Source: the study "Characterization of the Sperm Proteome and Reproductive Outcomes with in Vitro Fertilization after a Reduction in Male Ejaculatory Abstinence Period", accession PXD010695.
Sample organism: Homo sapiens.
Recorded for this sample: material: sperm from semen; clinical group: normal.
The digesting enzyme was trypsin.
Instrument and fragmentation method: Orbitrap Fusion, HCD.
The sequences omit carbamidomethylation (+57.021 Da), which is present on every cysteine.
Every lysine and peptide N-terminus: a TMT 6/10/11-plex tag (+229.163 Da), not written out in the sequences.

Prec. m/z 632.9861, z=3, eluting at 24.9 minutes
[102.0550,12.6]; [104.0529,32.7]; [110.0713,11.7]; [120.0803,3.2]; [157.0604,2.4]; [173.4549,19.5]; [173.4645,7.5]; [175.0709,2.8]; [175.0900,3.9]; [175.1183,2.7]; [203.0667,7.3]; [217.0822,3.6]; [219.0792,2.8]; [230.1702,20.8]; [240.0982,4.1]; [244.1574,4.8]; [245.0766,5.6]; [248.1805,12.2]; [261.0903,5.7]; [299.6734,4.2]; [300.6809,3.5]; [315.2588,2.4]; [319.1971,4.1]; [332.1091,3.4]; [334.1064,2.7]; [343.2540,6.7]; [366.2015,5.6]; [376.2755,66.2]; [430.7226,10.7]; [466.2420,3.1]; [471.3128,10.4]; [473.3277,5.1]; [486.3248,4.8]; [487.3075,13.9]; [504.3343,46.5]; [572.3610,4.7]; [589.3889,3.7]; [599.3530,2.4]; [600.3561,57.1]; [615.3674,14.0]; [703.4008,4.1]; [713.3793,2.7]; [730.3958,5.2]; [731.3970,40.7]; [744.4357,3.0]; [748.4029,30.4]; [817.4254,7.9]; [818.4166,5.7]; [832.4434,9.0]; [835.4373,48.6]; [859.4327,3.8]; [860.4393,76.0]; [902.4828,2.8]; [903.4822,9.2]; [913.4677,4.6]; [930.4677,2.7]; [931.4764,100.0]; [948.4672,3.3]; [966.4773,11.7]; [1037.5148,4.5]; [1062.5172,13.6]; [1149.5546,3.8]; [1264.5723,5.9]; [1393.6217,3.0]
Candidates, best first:
1. LQEMEAMSDEQK (high)
PTMs: only the fixed ones
Elemental formula: C73[13C]8H135N17[15N]2O28S2
Intensity explained: 86%
Backbone bonds with an ion: 11 of 11
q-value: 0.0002
Source protein: SUN domain-containing protein 5 (SUN5, Q8TC36)
Residues: 169-180
Organism: Homo sapiens
Measured neutral mass: 1895.936 Da
Ions assigned: 102.0550 -> Imm-E, 104.0529 -> Imm-M, 175.0709 -> SD-28 internal, 203.0667 -> SD internal, 217.0822 -> DE-28 internal, 219.0792 -> MS internal, 230.1702 -> intact tag, 244.1574 -> y2-17^2, 245.0766 -> DE internal, 261.0903 -> EM internal, 315.2588 -> a1, 332.1091 -> SDE internal, 334.1064 -> MSD internal, 343.2540 -> b1, 376.2755 -> y1, 471.3128 -> b2, 486.3248 -> y2-18, 487.3075 -> y2-17, 504.3343 -> y2, 572.3610 -> a3, 600.3561 -> b3, 615.3674 -> y3-18, 703.4008 -> a4, 713.3793 -> b4-18, 730.3958 -> y4-18, 731.3970 -> b4, 748.4029 -> y4, 817.4254 -> y5-18, 818.4166 -> y5-17, 832.4434 -> a5, 835.4373 -> y5, 860.4393 -> b5, 903.4822 -> a6, 913.4677 -> b6-18, 931.4764 -> b6, 948.4672 -> y6-18, 966.4773 -> y6, 1037.5148 -> y7, 1062.5172 -> b7, 1149.5546 -> b8, 1264.5723 -> b9, 1393.6217 -> b10